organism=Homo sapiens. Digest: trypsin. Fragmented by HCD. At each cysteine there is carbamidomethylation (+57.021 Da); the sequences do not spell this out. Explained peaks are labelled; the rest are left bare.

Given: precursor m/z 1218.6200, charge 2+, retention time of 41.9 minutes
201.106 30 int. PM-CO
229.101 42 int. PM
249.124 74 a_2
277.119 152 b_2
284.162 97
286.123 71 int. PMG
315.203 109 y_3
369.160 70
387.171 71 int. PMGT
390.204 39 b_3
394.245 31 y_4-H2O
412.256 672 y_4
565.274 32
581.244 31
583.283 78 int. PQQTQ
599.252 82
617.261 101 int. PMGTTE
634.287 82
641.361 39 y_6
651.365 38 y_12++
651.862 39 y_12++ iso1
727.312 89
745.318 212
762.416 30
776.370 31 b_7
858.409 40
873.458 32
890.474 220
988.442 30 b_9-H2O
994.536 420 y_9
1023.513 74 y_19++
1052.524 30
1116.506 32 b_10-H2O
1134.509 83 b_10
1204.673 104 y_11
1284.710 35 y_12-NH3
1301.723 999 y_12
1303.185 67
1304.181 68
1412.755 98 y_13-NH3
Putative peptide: FELPMGTTEQPPLPQQTQPPAK with an M+1 precursor (confidence 90%)
Modifications: none; Elemental formula: C109H171N27O34S; Calculated monoisotopic mass: 2434.2202 Da; Explained intensity: 75%; Backbone bonds with an ion: 9 of 21; Protein: Cleavage and polyadenylation specificity factor subunit 4 (CPSF4, O95639); Taxon: Homo sapiens; Neutral mass: 2435.225 Da (M+1 peak); Residues whose order the peaks leave open: F1-E2, P4-T7, T8-Q10, P12-L13, P14-Q16, T17-Q18, P20-K22